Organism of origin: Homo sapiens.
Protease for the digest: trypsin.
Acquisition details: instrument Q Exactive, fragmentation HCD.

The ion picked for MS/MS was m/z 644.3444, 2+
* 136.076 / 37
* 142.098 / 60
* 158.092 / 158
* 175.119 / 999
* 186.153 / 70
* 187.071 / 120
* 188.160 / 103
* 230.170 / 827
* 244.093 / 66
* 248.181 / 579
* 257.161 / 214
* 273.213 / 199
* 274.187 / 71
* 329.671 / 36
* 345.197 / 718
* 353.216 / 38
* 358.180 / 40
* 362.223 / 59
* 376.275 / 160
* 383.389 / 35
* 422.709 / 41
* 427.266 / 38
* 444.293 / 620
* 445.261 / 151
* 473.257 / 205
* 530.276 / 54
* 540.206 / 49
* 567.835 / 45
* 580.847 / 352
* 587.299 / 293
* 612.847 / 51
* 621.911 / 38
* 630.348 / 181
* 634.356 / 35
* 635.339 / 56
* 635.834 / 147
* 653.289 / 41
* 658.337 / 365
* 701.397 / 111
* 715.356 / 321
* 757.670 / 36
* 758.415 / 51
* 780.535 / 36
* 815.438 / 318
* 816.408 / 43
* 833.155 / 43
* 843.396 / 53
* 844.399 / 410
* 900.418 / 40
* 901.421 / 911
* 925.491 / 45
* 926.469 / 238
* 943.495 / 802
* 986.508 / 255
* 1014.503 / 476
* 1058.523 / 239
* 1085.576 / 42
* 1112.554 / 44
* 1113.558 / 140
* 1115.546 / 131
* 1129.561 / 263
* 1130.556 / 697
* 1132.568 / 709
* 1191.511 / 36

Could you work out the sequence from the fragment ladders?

Neutral mass 1286.674 Da (precursor m/z 644.3444, 2+).

The y series is read from the C-terminus and starts from water plus a proton (19.018):
y1 175.119: +156.101 = R
y2 274.187: +99.068 = V
y4 444.293: +170.106 = maybe A + V, or G + L/I; order not shown
y 701.397: +257.104 = maybe A + W, or E + Q; order not shown
y 758.415: +57.018 = G
y 815.438: +57.023 = G
y 943.495: +128.057 = Q
What remains between the final y ion and the whole peptide (MH+)? 344.19 = D with the terminal +229.16

The b ladder begins at 1.007 (a proton) and is read from the N-terminus:
b1 345.197: +344.190 = D with the terminal +229.16
b2 473.257: +128.060 = Q
b3 530.276: +57.019 = G
b4 587.299: +57.023 = G
b5 658.337: +71.038 = A
b6 715.356: +57.019 = G
b7 844.399: +129.043 = E
b8 901.421: +57.022 = G
b9 1014.503: +113.082 = L/I
End of the b ladder to MH+ - H2O: 255.17 = maybe R + V; order not shown

The matched peptide is (+229.16)-DQGGAGEGLVR, calculated mass 1286.678 Da. Note that the steps do not separate L from I.

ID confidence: 0.99
Peaks accounted for:
mz,ion
158.092,y1-NH3
175.119,y1
187.071,int GE
230.170,intact tag
244.093,int GEG
257.161,y2-NH3
274.187,y2
345.197,b1
427.266,y4-NH3
444.293,y4
445.261,a2
473.257,b2
530.276,b3
587.299,b4
635.339,precursor-H2O²⁺
635.834,precursor-NH3²⁺
658.337,b5
701.397,y7
715.356,b6
758.415,y8
815.438,y9
816.408,a7
844.399,b7
901.421,b8
925.491,y10-H2O
926.469,y10-NH3
943.495,y10
986.508,a9
1014.503,b9